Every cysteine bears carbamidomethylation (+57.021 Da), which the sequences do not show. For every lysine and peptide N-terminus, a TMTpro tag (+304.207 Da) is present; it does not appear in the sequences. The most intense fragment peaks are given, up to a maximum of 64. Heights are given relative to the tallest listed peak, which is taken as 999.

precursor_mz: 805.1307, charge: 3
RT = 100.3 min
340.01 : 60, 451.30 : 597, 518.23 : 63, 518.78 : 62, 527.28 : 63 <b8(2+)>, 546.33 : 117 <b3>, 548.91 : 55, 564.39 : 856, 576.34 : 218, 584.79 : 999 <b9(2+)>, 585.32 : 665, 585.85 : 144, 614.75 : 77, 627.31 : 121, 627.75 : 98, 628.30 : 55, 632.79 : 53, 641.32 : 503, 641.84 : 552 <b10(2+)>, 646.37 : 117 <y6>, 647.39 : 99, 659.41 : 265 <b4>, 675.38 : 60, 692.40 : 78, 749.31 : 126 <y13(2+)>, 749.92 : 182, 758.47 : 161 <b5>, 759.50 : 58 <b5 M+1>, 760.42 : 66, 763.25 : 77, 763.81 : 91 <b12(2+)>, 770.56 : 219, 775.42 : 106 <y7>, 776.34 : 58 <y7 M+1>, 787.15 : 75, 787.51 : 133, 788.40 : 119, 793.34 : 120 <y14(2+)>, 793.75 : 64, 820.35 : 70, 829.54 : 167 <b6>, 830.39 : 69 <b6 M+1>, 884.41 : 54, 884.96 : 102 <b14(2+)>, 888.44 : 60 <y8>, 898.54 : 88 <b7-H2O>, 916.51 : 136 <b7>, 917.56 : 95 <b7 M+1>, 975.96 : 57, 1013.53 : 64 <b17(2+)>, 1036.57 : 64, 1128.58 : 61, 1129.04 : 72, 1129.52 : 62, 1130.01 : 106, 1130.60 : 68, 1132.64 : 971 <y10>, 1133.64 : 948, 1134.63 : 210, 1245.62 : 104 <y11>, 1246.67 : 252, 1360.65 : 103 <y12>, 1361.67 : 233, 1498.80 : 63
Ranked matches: {"GALIVASHDLPFLESIGITR": 0.99}
Modified residues: only the fixed ones | Molecular formula: C104[13C]7H182N26[15N]2O31 | Theoretical neutral mass: 2412.3701 Da | Explained intensity: 40% | Cleavages seen: 12 of 19 | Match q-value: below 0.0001 | Source protein: Methionine ABC transporter ATP-binding protein (KY5_7079c, A0A291QKP4) | Residues: 504-523 | Protein's organism: Streptomyces formicae | Precursor neutral mass: 2412.370 Da

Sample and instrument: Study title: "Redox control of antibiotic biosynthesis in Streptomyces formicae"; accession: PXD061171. Organism(s): Streptomyces formicae. Experimental condition: material: whole-cell biomass; medium: SFM agar; time: 5 days growth. The proteins were cleaved with trypsin. Fragment spectra were generated by CID and measured on Orbitrap Eclipse. Fragment tolerance: 0.5 m/z.